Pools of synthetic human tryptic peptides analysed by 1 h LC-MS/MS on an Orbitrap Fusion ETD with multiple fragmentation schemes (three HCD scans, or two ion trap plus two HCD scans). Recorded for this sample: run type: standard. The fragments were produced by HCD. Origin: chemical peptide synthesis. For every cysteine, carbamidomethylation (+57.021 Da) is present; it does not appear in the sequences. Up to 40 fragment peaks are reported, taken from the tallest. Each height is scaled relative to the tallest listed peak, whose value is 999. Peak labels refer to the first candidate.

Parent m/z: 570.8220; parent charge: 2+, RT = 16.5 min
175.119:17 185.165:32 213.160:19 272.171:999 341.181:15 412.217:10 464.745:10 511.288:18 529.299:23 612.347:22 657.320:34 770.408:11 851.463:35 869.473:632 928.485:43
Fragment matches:
ion	m/z
y2	272.17
b9	869.47
y9	928.49
b9-H2O	851.46
a2	185.17
b6	529.30
y5	612.35
b2	213.16
b6-H2O	511.29
y1	175.12
int. PKD	341.18
int. APKD	412.22
y9^2	464.75
Best hit: VLSGTAPKDPR [90%]
Matched intensity: 98% | Bonds covered: 4 of 10 | Order not fixed by the main ion series: V1-L2, S3-A6, P7-D9